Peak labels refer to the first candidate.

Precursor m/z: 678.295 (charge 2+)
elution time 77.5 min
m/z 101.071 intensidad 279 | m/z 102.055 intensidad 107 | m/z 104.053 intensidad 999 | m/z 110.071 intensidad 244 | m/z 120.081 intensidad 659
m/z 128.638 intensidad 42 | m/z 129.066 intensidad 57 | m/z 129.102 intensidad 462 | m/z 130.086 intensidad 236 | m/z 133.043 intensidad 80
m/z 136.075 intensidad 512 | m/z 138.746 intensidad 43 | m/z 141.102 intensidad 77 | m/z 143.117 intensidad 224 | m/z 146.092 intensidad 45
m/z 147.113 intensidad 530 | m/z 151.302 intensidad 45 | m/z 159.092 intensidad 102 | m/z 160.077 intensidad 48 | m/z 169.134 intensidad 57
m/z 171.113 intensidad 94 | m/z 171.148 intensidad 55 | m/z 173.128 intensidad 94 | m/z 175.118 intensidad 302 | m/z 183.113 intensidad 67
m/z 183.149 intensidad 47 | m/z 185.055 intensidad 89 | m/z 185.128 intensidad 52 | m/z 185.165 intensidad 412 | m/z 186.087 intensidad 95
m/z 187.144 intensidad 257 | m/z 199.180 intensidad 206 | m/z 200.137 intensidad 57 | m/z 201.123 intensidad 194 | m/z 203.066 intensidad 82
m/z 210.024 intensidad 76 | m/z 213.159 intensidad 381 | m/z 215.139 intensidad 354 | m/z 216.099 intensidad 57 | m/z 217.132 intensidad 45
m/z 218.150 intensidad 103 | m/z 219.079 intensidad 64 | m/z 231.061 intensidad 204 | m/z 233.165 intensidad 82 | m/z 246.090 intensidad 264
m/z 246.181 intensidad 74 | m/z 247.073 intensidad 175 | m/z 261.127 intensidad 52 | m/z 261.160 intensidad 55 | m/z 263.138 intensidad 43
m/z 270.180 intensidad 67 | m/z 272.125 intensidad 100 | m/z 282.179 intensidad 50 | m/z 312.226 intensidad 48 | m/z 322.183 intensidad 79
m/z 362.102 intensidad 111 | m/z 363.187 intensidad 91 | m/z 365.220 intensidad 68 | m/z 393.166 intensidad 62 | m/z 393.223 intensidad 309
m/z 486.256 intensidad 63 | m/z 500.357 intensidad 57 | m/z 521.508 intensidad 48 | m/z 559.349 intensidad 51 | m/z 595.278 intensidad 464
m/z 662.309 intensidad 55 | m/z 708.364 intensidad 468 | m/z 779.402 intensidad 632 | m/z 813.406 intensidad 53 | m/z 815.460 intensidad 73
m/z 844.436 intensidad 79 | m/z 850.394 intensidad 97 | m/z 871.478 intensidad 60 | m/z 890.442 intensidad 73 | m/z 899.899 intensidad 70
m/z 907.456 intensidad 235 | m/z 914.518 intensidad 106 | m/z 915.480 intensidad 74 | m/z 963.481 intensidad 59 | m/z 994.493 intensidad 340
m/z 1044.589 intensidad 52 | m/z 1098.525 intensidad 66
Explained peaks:
- y1 +R, 175.118
- y2 +F, 322.183
- y3 +A, 393.223
- y5 +SD, 595.278
- y6 +L, 708.364
- y7 +A, 779.402
- y8 +Q, 907.456
- y9 +S, 994.493
- b2 +DD, 231.061
- b3 +M, 362.102
- y8-NH3, 890.442
- a2, 203.066
- immonium Q, 101.071
- immonium M, 104.053
- immonium F, 120.081
Ranked matches: {"DDMSQALSDAFR": 0.45, "DDMSQAISDAFR": 0.45}

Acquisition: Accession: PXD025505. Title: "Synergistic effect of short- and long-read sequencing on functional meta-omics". Sample details: organism: human gut metagenome; material: feces; clinical group: healthy; extract: protein fraction from sequential DNA/RNA/protein extraction, in-gel tryptic digest. Peptides were generated by digestion with trypsin. Recorded on Q Exactive HF.